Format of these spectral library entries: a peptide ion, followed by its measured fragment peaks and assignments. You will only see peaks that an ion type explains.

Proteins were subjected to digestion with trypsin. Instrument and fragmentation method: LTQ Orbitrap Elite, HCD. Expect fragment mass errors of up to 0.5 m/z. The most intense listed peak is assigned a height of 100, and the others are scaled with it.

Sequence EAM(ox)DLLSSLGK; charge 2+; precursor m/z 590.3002
129.09 35 y1-H2O
147.04 26 y1
173.18 28 a2
187.12 21 y2-NH3
201.14 23 b2
204.12 34 y2
330.15 42 b3-H2O
404.22 30 y4
445.20 90 b4-H2O
490.19 20 y9^2+
491.23 100 y5
492.33 27 y5 isotope
558.20 48 b5-H2O
559.37 21 b5-H2O isotope
576.36 20 b5
587.32 20 y6-NH3
604.44 86 y6
605.37 29 y6 isotope
717.48 28 y7
832.49 53 y8
Assignment confidence: secure

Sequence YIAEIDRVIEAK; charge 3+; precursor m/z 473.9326
129.10 13 y1-H2O
136.03 57 imm Y
147.09 15 y1
200.10 5 y2-H2O
201.07 6 y2-NH3
218.18 21 y2
249.16 45 a2
277.14 8 b2
329.21 4 y3-H2O
347.21 4 y3
536.99 11 y9^2+
572.55 100 y10^2+
629.02 15 y11^2+
830.52 3 y7
926.56 26 y8-NH3
927.55 10 y8-NH3 isotope
943.60 4 y8
944.62 3 y8 isotope
Assignment confidence: secure